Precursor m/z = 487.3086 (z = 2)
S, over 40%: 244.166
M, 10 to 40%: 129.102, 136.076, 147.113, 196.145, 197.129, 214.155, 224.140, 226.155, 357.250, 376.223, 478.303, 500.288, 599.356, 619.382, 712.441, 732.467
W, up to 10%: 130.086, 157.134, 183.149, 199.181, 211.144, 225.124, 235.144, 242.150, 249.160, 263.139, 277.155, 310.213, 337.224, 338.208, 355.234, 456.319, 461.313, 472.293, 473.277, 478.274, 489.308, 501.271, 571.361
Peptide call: QLIYVIPK, almost certain
Chemical formula: C48H80N10O11; Calculated monoisotopic mass: 972.6008 Da; Intensity explained: 91%; Bonds covered: 6 of 7; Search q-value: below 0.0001; Neutral mass: 972.603 Da
Assignments:
  129.102 y1-H2O
  130.086 y1-NH3
  136.076 imm. Y
  147.113 y1
  183.149 internal IP-CO
  211.144 internal IP
  214.155 a2
  224.140 b2-H2O
  225.124 b2-NH3
  226.155 y2-H2O
  235.144 internal YV-CO
  242.150 b2
  244.166 y2
  249.160 internal IY-CO
  263.139 internal YV
  277.155 internal IY
  310.213 internal VIP
  337.224 b3-H2O
  338.208 b3-NH3
  355.234 b3
  357.250 y3
  376.223 internal IYV
  456.319 y4
  473.277 internal YVIP
  478.303 precursor-H2O(2+)
  489.308 internal LIYV
  500.288 b4-H2O
  501.271 b4-NH3
  599.356 b5-H2O
  619.382 y5
  712.441 b6-H2O
  732.467 y6

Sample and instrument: The study covers Sulfurospirillum multivorans and Sulfurospirillum cavolei NBRC 109482. The sample: material: cells; extract: crude extract, short SDS gel cleanup. Digested with trypsin. Fragmentation by HCD; spectra measured on Orbitrap Fusion.